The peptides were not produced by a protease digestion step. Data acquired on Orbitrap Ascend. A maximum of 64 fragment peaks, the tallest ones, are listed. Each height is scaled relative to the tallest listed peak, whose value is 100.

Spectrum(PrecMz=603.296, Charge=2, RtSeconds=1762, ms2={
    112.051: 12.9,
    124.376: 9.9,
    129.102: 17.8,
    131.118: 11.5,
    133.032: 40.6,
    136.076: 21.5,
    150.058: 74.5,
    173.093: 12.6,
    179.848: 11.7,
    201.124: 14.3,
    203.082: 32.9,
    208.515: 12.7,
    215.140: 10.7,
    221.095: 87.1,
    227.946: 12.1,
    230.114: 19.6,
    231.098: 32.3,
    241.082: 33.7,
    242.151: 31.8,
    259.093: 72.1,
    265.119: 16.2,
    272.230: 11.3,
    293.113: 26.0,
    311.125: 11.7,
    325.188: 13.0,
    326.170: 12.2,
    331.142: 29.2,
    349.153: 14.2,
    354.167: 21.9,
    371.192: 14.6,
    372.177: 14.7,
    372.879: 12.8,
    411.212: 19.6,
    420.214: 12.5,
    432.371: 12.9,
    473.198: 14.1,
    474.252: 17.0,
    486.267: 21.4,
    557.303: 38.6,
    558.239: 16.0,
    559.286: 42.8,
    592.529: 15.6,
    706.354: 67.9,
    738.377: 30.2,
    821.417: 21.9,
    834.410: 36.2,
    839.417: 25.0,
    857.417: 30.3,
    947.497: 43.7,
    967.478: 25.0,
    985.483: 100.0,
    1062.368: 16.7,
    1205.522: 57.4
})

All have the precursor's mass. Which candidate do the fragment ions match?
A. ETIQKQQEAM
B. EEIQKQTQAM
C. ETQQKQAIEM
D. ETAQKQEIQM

EEIQKQTQAM, option B.

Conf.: 0.99
Fragment ions:
ion	m/z
b8	985.48
y2	221.10
y1	150.06
b2	259.09
y6	706.35
y8	947.50
y7	834.41
b2-H2O	241.08
a2	231.10
internal IQ	242.15
b6-H2O	738.38
y3-H2O	331.14
b7-H2O	839.42
b8-H2O	967.48
b3-H2O	354.17
internal QKQT	486.27
internal QT	230.11
y8++	474.25
b3	372.18
internal EIQ	371.19
y3	349.15
b7-H2O++	420.21